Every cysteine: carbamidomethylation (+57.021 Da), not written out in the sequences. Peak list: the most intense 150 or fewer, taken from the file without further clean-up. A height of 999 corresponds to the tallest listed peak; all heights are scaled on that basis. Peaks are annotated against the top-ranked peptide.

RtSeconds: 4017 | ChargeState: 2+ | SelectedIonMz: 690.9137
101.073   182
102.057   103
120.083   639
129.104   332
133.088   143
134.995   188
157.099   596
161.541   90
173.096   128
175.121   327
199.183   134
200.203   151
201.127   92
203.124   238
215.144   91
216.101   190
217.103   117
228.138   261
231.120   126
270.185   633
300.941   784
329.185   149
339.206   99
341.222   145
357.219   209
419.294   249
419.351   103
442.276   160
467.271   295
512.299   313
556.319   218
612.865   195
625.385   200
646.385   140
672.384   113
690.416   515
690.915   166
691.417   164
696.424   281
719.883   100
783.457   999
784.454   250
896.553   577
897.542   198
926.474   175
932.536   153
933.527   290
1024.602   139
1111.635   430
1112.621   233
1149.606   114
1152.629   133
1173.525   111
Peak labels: y1+ 175.121, y4+ 512.299, y5+ 625.385, y6+ 696.424, y7+ 783.457, y9+ 1024.602, y10+ 1111.635, y10++ 556.319, y11++ 612.865, b1+ 157.099, b2+ 270.185, b3+ 357.219, b3-H2O+ 339.206, b4-H2O+ 467.271, a1+ 129.104, internal LS 201.127, internal SQ 216.101, internal LSQ 329.185, imm. Q 101.073, y7+ 13C 784.454
Rank 1: (carb)-LLSQLSALSHIR (0.85)
Mods: carbamylation on the N-terminus | Elemental formula: C60H105N19O18 | Calculated mass: 1379.7885 Da | Precursor error: +17.6 ppm | Matched intensity: 47% | Bonds covered: 8 of 11 | Protein: Bacteriocin immunity protein (BTBSAS_260014, A0A2X0S7H9) | Location: 81-92 | Observed mass: 1379.813 Da | Residues whose order the peaks leave open: Q4-L5, S9-I11

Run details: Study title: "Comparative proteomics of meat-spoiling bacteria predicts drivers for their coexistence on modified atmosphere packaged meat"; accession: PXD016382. The sample: material: bacterial cells; medium: meat simulation medium; time: exponential growth phase. Digestion protease: trypsin. Measured on Q Exactive HF-X (HCD).